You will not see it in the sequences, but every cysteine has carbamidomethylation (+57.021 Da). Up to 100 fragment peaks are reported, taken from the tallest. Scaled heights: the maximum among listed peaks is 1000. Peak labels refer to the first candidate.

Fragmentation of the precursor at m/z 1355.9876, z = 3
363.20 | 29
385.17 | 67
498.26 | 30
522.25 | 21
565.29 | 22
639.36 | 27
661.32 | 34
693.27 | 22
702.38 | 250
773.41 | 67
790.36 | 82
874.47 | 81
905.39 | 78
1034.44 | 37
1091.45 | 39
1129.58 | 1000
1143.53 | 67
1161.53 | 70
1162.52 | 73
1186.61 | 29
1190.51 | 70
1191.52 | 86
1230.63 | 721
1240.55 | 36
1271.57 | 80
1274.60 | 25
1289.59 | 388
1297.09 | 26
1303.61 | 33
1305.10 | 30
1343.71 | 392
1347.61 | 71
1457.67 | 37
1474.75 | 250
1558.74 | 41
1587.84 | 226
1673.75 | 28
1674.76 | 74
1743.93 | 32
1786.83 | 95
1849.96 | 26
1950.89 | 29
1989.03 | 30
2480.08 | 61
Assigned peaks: 363.20 = y3+ +TSR; 702.38 = y6+ +PEI; 773.41 = y7+ +A; 874.47 = y8+ +T; 1129.58 = y11+ +PSA; 565.29 = y11++; 1230.63 = y12+ +T; 1343.71 = y13+ +I; 1474.75 = y14+ +M; 1587.84 = y15+ +L; 1743.93 = y17+ +GV; 639.36 = b6+; 1161.53 = b11+; 1289.59 = b12+ +Q; 1457.67 = b14+ +PA; 1558.74 = b15+ +T; 1673.75 = b16+ +D; 1786.83 = b17+ +I; 1190.51 = b22++; 1143.53 = b11-H2O+; 1271.57 = b12-H2O+; 385.17 = internal PATD; 498.26 = internal PATDI; 661.32 = internal PATDIY; 1162.52 = b11+ isotope
Hits:
* FVVGHVCSSSTQPATDIYEDEGVLMITPSATAPEITSR (probable)
Formula: C175H277N45O62S2 | Calculated monoisotopic mass: 4064.9347 Da | Precursor error: +1.5 ppm | Intensity explained: 83% | Cleavages seen: 18 of 37 | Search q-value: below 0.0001 | Protein: Leucine-, isoleucine-, valine-, threonine-, and alanine-binding protein (braC, P21175) | Location: 99-136 | Order not fixed by the main ion series: F1-V6, C7-T11, P13-A14, Y18-E21, P28-A30, P33-I35, T36-R38

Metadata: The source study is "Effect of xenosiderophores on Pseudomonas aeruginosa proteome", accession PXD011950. Biological source: Pseudomonas aeruginosa PAO1. The study asks how Pseudomonas aeruginosa changes its proteome when it senses siderophores made by other microbes (xenosiderophores). PAO1 was grown under iron starvation with or without different xenosiderophores, and cell lysates were analysed by shotgun proteomics in biological triplicates. Conditions of this sample: strain: PAO1; material: cell lysate; medium: iron-starvation medium. Cleaved with trypsin. Spectra were acquired on Q Exactive.